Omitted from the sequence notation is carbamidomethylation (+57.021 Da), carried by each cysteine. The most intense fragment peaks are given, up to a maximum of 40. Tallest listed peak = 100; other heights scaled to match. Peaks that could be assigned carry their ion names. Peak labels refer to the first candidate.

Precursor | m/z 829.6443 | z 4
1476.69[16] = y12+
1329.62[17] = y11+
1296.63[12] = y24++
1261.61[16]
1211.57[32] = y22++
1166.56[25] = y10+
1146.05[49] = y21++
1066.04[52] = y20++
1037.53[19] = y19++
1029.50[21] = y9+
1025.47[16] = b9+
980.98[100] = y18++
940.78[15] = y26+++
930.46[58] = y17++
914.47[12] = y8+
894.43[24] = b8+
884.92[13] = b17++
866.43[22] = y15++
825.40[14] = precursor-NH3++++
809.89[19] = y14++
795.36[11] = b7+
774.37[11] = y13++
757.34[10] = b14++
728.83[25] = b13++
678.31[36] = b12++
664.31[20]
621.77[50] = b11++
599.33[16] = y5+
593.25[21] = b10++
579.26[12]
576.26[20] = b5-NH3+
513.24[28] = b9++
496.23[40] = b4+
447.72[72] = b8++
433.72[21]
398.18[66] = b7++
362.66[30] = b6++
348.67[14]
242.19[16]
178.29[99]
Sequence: RDSHPMAVMCGITGALAAFYHDSLDVNNPR
Probability: 99%
Other contenders: nothing close
Precursor error: +2.9 ppm | Intensity explained: 83% | Backbone bonds with an ion: 19 of 29 | Protein match: Citrate synthase (gltA, P0ABH7) | Protein's organism: Escherichia coli

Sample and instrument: The sample under study is from Escherichia coli. Recorded for this sample: fraction: peptide SEC fraction 6. The proteins were cleaved with trypsin. MS instrument: Orbitrap Fusion Lumos | fragmentation: HCD.